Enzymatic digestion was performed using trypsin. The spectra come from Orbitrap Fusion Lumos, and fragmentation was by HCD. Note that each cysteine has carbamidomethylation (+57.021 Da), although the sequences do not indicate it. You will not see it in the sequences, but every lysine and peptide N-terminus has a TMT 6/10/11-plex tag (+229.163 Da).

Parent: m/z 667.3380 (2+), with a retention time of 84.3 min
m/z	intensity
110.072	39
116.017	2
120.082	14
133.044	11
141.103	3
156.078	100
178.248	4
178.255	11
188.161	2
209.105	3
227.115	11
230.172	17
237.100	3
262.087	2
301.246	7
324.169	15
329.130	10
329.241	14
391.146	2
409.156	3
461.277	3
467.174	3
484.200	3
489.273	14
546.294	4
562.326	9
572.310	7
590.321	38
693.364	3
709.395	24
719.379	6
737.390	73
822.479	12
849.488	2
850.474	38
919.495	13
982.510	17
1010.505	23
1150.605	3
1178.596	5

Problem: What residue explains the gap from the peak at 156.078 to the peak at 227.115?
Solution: The gap is 71.037, which matches alanine (A), residue mass 71.037.

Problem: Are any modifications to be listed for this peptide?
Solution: No.

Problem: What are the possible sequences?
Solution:
1. VCTFICPAH - confident

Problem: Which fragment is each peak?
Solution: 156.078 y(1); 227.115 y(2); 324.169 y(3); 484.200 y(4); 329.241 b(1); 489.273 b(2); 590.321 b(3); 737.390 b(4); 850.474 b(5); 1010.505 b(6); 1178.596 b(8); 209.105 y(2)-H2O; 572.310 b(3)-H2O; 719.379 b(4)-H2O; 301.246 a(1); 461.277 a(2); 562.326 a(3); 709.395 a(4); 822.479 a(5); 982.510 a(6); 1150.605 a(8); 262.087 CT internal; 329.130 CPA internal; 391.146 CTF-H2O internal; 409.156 CTF internal; 110.072 imm H; 120.082 imm F; 133.044 imm C(cam); 230.172 tag ion

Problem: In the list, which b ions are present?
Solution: b1, b2, b3, b4, b5, b6 and b8.

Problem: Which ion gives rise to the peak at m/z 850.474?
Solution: You are looking at b(5) at m/z 850.474, which corresponds to the first 5 residues (VCTFI), charge 1+.

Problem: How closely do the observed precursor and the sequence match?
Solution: theoretical_mz=667.3334; error=+7.0 ppm.

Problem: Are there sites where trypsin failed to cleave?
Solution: None present.